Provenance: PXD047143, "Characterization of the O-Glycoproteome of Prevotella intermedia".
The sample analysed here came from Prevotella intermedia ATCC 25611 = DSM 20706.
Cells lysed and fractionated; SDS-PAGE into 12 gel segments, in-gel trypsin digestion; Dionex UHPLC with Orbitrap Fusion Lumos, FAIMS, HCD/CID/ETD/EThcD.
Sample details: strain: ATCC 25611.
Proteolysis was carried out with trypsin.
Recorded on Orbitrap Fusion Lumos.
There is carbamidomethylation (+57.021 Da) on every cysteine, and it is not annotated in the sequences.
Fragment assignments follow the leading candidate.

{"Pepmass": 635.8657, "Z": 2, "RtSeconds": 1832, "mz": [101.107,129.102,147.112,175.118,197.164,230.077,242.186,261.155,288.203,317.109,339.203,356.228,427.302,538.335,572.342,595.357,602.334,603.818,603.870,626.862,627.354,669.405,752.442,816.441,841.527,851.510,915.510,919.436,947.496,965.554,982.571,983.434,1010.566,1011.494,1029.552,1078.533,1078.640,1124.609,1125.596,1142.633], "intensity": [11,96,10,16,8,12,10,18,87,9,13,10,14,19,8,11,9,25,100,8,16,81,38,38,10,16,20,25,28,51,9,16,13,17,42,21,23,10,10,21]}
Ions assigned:
y1 +R	175.118
y2 +I	288.203
y6	669.405
y7 +M[Oxidation]	816.441
y8 +V	915.510
y9 +N	1029.552
y10 +L	1142.633
b2 +KL	242.186
b3 +N	356.228
b5 +VM[Oxidation]	602.334
y7-CH4SO	752.442
y8-CH4SO	851.510
y9-CH4SO	965.554
y10-CH4SO	1078.640
y10-NH3	1125.596
b3-NH3	339.203
b5-CH4SO	538.335
a1	101.107
p-CH4SO++	603.870
p-H2O++	626.862
p-NH3++	627.354
Top hit: KLNVM[Oxidation]PNIGIR (very high, 99%)
Mods: oxidation on M5 | Elemental formula: C55H99N17O15S | Monoisotopic mass: 1269.7227 Da | Mass error: -4.6 ppm | Protein match: Biosynthetic arginine decarboxylase (speA, A0A246EVF7) | Protein positions: 186-196 | Neutral mass: 1269.717 Da | Stretches of unproven order: P6-G9
Another precursor seems to contribute: DNSLLRPTINK, charge 2, m/z 635.86; its peaks: y1 147.112, b2 230.077, y2 261.155, b3 317.109, y5 572.342, y7 841.527, b9 1010.566, b10 1124.609